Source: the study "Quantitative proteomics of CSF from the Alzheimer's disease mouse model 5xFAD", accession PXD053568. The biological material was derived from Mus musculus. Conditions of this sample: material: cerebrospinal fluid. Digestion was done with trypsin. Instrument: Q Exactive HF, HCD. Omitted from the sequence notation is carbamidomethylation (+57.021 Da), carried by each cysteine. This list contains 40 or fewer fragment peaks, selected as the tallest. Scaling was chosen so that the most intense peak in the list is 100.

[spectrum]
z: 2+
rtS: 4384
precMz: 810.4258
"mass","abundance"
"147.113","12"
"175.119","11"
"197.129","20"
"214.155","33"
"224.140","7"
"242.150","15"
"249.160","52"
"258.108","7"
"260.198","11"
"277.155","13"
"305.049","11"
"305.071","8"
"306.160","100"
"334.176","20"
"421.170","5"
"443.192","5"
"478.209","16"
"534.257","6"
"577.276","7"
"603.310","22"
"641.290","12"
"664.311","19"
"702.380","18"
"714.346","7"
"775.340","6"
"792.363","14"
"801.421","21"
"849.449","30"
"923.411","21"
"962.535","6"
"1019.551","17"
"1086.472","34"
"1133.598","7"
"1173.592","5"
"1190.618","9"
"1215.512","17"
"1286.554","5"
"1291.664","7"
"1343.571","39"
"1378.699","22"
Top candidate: QLSTGNGLFVNNDLK
P(correct): 0.99
Mods: none; Formula: C70H114N20O24; Calculated mass: 1618.8315 Da; Matched intensity: 37%; Backbone bonds with an ion: 11 of 14; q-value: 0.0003; Termini: one end was not made by the enzyme
Assigned peaks:
214.16	a2
849.45	y7
603.31	y5
1378.70	y13
801.42	precursor-18^2+
702.38	y6
1019.55	y9
242.15	b2
641.29	b7-17
147.11	y1
260.20	y2
1190.62	y11
1133.60	y10
1291.66	y12
224.14	b2-18
962.54	y8
1173.59	y11-17
443.19	internal-VNND